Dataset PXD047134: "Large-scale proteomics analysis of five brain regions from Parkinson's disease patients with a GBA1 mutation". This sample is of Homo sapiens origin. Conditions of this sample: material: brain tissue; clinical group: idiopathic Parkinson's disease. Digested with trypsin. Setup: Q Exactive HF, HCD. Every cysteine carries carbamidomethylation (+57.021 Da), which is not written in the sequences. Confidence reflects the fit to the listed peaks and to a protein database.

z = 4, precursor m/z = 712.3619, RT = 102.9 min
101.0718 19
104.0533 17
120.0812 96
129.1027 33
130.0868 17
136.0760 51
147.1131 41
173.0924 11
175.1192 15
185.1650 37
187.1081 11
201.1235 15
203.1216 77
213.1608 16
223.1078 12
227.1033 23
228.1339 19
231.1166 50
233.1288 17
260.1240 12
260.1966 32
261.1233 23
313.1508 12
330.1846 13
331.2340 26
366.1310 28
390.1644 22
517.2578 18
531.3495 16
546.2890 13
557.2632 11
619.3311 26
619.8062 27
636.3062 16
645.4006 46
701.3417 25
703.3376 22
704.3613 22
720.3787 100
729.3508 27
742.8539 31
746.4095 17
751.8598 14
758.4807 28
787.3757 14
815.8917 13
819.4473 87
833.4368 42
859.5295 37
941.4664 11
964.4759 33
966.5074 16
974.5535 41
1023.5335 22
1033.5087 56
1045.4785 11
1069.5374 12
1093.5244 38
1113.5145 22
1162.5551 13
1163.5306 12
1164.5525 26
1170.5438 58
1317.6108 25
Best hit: MVVQKPHGTMEYTAGNQDTLNSIALK
Certainty: 0.99
Modified residues: none
Calculated mass: 2845.4102 Da
Error: +2.9 ppm
Backbone bonds with an ion: 15 of 25
Protein's organism: Homo sapiens
Fragment ions: [(203.12, "a2"), (136.08, "imm Y"), (231.12, "b2"), (645.40, "y6"), (147.11, "y1"), (974.55, "y9"), (859.53, "y8"), (129.10, "y1-H2O"), (260.20, "y2"), (742.85, "b13-H2O++"), (758.48, "y7"), (619.81, "b11++"), (331.23, "y3"), (701.34, "b12++"), (101.07, "imm Q"), (130.09, "y1-NH3"), (104.05, "imm M"), (531.35, "y5"), (787.38, "b14++"), (751.86, "b13++"), (815.89, "b15++"), (330.18, "b3")]
Apparently also in the isolation window: IVDRIDNDGDGFVTTEELK [z=3] - b2 213.16, y5 619.33, y6 720.38, y7 819.45, b8 941.47, y9 1023.53, b10 1113.51, b11 1170.54, b12 1317.61